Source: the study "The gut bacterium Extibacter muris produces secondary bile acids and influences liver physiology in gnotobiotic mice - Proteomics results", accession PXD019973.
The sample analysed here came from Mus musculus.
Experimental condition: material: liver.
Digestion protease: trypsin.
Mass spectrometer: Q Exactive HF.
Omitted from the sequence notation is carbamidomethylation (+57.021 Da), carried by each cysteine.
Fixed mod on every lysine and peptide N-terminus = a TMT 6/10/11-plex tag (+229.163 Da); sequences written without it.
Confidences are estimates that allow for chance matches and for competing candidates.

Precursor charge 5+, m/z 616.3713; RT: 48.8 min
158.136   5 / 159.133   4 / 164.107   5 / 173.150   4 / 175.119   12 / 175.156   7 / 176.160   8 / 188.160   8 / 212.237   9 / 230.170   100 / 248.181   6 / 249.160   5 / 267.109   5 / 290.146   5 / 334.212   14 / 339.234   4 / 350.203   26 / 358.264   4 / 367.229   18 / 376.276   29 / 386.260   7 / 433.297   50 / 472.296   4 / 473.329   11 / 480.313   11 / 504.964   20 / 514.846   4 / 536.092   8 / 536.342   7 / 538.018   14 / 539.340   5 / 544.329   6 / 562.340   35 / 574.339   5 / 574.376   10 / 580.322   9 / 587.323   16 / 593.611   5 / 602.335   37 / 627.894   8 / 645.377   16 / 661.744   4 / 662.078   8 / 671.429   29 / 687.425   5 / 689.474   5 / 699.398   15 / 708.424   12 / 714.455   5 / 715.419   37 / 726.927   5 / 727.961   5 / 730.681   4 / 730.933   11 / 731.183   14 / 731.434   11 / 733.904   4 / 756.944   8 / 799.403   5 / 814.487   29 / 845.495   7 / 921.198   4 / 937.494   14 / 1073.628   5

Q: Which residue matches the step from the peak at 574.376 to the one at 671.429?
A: The gap is 97.053, which matches proline (P), residue mass 97.053.

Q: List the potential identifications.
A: HLLDNDGKDKPEKPPTK, secure, 99%

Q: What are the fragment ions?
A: [(230.170, "intact tag"), (671.429, "y4"), (376.276, "y1"), (367.229, "b1"), (538.018, "y8^3+"), (937.494, "b6"), (708.424, "b4"), (480.313, "b2"), (574.376, "y3"), (627.894, "y7^2+"), (714.455, "y11^3+"), (514.846, "y5^2+"), (358.264, "y1-H2O"), (339.234, "a1"), (733.904, "b9^2+")]

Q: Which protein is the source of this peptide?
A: Calpastatin (Cast, P51125), residues 698 to 714.

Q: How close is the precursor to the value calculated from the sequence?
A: From the calculated m/z, 616.3725, an error of -1.9 ppm follows.

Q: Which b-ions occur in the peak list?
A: b1, b2, b4, b6 and b9.

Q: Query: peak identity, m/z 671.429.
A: That peak, m/z 671.429, is y4: the last 4 residues (PPTK), charge 1+.